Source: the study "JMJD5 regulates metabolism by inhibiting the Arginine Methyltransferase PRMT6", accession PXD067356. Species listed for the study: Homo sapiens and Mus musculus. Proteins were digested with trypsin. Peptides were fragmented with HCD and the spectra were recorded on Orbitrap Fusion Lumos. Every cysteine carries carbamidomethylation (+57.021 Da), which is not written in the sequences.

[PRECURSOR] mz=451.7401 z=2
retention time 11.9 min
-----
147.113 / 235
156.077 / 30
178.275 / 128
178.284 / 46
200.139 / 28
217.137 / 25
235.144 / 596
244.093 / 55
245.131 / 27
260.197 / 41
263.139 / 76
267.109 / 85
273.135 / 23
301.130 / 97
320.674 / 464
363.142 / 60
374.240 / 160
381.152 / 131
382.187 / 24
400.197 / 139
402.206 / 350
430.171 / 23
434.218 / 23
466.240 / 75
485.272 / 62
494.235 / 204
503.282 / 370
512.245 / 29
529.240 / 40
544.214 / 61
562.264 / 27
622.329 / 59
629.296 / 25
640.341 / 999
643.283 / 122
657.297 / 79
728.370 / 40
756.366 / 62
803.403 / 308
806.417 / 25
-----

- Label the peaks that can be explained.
  147.113: y1 | 260.197: y2 | 374.240: y3 | 503.282: y4 | 640.341: y5 | 320.674: y5++ | 803.403: y6 | 402.206: y6++ | 263.139: b2 | 400.197: b3 | 529.240: b4 | 643.283: b5 | 756.366: b6 | 485.272: y4-H2O | 622.329: y5-H2O | 245.131: b2-H2O | 382.187: b3-H2O | 235.144: a2 | 728.370: a6 | 244.093: int(EN) | 267.109: int(HE) | 273.135: int(YH-CO) | 301.130: int(YH) | 363.142: int(HEN-H2O) | 381.152: int(HEN) | 430.171: int(YHE) | 494.235: int(HENI) | 544.214: int(YHEN)

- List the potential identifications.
  VYHENIK (99%)

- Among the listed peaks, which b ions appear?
  b2, b3, b4, b5 and b6.

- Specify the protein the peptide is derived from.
  Nuclear receptor corepressor 1 (NCOR1, O75376, Homo sapiens), residues 274 to 280; number of other genes with the same peptide: 1.